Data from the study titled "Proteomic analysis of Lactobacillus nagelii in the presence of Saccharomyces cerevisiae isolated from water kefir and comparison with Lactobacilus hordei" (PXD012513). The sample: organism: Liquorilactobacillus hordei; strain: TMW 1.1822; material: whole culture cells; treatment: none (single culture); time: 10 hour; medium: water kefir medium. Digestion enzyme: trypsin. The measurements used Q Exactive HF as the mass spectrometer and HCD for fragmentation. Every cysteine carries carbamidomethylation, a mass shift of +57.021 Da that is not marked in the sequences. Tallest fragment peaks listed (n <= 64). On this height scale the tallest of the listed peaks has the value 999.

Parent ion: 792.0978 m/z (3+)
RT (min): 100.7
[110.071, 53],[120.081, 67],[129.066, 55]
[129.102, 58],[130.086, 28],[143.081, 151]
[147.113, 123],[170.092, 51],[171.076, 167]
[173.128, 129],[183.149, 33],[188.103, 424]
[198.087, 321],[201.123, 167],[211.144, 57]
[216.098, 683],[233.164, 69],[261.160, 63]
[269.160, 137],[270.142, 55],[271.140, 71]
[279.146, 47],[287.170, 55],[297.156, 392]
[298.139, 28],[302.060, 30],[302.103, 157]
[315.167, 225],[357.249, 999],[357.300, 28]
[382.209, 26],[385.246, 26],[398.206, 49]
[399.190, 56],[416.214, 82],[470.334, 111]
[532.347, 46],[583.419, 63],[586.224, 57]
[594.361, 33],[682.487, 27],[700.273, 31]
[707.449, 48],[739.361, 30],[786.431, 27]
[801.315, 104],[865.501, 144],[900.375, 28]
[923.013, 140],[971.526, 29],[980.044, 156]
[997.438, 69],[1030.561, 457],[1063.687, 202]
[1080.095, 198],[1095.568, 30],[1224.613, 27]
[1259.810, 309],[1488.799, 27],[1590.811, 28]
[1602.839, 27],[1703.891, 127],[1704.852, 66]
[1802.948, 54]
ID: NTVTNN(+0.98)GEFHPVPGNIVLIPLK - very strong
Mods: deamidation on N6 | Formula: C108H172N28O32 | Error: +1.0 ppm | Cleavages seen: 12 of 21 | Source protein: Lysophospholipase (BSQ50_11730, A0A3Q8CE63) | Protein positions: 32-53 | Observed mass: 2373.272 Da | Order taken from the database: N1-T2, G7-H10, P11-V12, P13-I16, P20-L21
Fragment matches: y1 at 147.11, y3 at 357.25, y4 at 470.33, y5 at 583.42, y6 at 682.49, y10 at 1063.69, y10^2 at 532.35, y12 at 1259.81, y16^2 at 865.50, y17^2 at 923.01, y18^2 at 980.04, y19^2 at 1030.56, y20^2 at 1080.10, b2 at 216.10, b3 at 315.17, b4 at 416.21, y1-18 at 129.10, y1-17 at 130.09, y18-17^2 at 971.53, b2-18 at 198.09, b3-18 at 297.16, b3-17 at 298.14, b4-18 at 398.21, b4-17 at 399.19, a2 at 188.10, a3 at 287.17, TV-28 internal at 173.13, IP-28 internal at 183.15, TV internal at 201.12, IP internal at 211.14, PGNI internal at 382.21, PGNIVL internal at 594.36, H immonium at 110.07, F immonium at 120.08